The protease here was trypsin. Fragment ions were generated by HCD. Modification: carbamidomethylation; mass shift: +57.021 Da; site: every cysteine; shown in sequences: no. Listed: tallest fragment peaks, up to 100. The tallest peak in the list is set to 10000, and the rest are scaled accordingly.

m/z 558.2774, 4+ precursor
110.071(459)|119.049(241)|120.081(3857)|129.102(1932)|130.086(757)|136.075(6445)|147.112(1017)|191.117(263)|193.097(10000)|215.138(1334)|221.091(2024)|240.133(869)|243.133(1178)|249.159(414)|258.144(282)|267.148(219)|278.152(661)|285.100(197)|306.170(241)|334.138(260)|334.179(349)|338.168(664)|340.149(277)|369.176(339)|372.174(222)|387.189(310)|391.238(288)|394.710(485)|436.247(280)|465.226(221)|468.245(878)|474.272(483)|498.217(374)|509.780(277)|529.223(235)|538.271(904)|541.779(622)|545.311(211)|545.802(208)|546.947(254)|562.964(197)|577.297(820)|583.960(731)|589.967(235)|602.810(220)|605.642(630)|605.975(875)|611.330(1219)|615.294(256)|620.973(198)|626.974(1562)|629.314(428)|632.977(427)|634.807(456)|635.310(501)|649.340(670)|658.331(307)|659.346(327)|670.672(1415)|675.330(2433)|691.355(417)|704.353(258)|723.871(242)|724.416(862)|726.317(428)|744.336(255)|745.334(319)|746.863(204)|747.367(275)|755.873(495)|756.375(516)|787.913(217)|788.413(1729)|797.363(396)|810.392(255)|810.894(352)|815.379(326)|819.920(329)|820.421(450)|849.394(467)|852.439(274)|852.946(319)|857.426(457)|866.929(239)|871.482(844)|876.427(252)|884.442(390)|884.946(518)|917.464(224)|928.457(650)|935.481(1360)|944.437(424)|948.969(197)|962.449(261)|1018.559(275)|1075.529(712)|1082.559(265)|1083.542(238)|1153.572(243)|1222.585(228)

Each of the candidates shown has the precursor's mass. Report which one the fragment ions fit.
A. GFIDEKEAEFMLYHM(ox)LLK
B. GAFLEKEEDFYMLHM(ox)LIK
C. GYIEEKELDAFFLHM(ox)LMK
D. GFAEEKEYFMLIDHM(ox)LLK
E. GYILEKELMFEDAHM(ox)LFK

GYIEEKELDAFFLHM(ox)LMK, labeled C.

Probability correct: 98%
Marked peaks:
147.11	y1
278.15	y2
391.24	y3
538.27	y4
675.33	y5
338.17	y5 2+
788.41	y6
394.71	y6 2+
935.48	y7
468.25	y7 2+
1082.56	y8
541.78	y8 2+
577.30	y9 2+
634.81	y10 2+
691.36	y11 2+
755.87	y12 2+
819.92	y13 2+
546.95	y13 3+
884.44	y14 2+
589.97	y14 3+
948.97	y15 2+
632.98	y15 3+
670.67	y16 3+
221.09	b2
334.18	b3
849.39	b7
129.10	y1-H2O
130.09	y1-NH3
474.27	y4-CH4SO
611.33	y5-CH4SO
306.17	y5-CH4SO 2+
724.42	y6-CH4SO
871.48	y7-CH4SO
436.25	y7-CH4SO 2+
509.78	y8-CH4SO 2+
602.81	y10-CH4SO 2+
723.87	y12-CH4SO 2+
746.86	y12-H2O 2+
747.37	y12-NH3 2+
852.44	y14-CH4SO 2+
193.10	a2
215.14	internal IE-CO
240.13	internal EK-H2O
243.13	internal IE
258.14	internal EK
285.10	internal HM(ox)
334.14	internal DAF
369.18	internal EEK-H2O
372.17	internal IEE
387.19	internal EEK
529.22	internal HM(ox)LM
110.07	imm. H
120.08	imm. F
136.08	imm. Y
635.31	y10 2+ isotope
756.38	y12 2+ isotope
820.42	y13 2+ isotope
852.95	y14-CH4SO 2+ isotope
884.95	y14 2+ isotope